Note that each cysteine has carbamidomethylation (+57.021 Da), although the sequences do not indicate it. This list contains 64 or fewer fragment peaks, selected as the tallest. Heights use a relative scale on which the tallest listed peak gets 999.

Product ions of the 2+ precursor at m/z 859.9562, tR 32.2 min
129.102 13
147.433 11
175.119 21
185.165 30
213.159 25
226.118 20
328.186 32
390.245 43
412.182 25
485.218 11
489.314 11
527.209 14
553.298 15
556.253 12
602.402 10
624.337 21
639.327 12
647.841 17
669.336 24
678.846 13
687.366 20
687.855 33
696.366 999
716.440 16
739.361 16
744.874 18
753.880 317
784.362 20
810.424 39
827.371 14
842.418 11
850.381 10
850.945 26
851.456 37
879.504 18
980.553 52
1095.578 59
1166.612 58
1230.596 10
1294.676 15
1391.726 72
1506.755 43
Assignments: 696.366 is y12 2+, 753.880 is y13 2+, 1391.726 is y12, 1095.578 is y9, 1166.612 is y10, 980.553 is y8, 390.245 is y3, 1506.755 is y13, 810.424 is y14 2+, 687.855 is y12-NH3 2+, 328.186 is b3, 185.165 is a2, 850.945 is parent-H2O 2+, 213.159 is b2, 412.182 is DPQA internal, 624.337 is b6, 175.119 is y1, 226.118 is PQ internal, 687.366 is y12-H2O 2+, 744.874 is y13-H2O 2+, 879.504 is y7, 647.841 is y11 2+, 739.361 is b7, 716.440 is y6, 1294.676 is y11, 553.298 is b5, 639.327 is y11-NH3 2+, 489.314 is y4, 1230.596 is b11, 602.402 is y5
Possible sequences:
- VIDPQADTYNLVSKR	secure, 99%
Precursor mass error: -1.2 ppm
Matched intensity: 92%
Bonds covered: 13 of 14
Precursor neutral mass: 1717.898 Da

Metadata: The sample: run type: standard. MS/MS fragmentation: HCD. Origin: chemical peptide synthesis.